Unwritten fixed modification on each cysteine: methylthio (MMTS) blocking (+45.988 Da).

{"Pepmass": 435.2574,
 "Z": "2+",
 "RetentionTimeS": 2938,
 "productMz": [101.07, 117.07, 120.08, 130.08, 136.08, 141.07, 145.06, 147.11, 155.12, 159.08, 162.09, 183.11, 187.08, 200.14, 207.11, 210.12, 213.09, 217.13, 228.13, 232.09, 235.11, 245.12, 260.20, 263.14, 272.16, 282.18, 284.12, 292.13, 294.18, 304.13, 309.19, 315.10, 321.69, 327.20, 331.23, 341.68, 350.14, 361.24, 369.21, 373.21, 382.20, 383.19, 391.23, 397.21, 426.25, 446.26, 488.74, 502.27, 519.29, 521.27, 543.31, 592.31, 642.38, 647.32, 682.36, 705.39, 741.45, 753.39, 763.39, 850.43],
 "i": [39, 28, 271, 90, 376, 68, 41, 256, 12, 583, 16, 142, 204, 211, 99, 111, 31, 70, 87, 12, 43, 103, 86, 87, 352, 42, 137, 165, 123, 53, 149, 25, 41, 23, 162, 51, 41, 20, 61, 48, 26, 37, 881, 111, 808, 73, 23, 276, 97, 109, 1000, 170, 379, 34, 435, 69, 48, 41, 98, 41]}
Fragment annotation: a1 = 101.07, y1-17 = 130.08, y1 = 147.11, a2 = 200.14, b2-18 = 210.12, internal PD = 213.09, b2 = 228.13, y2 = 260.20, y5(2+) = 272.16, internal PDA = 284.12, b3-18 = 309.19, y6(2+) = 321.69, b3 = 327.20, y3 = 331.23, internal VPDA = 383.19, internal PDAL = 397.21, parent-18(2+) = 426.25, y4 = 446.26, b5-18 = 521.27, y5 = 543.31, b6-18 = 592.31, y6 = 642.38, b7-18 = 705.39, y7 = 741.45
Suggested sequence: QVVPDALK
Reliability: 0.50
Competing matches: QVVPDAIK [0.50]
Mass alone cannot separate the I and L versions.
Measured neutral mass: 868.500 Da

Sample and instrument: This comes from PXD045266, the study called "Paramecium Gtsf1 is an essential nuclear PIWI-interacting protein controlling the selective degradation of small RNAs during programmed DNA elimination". The sample was prepared from Paramecium triaurelia. Experimental condition: strain: 51; material: whole cells; time: about 1.5 h before onset of autogamy; extract: anti-FLAG immunoprecipitation. Digestion protease: trypsin. Data acquired on LTQ Orbitrap Elite.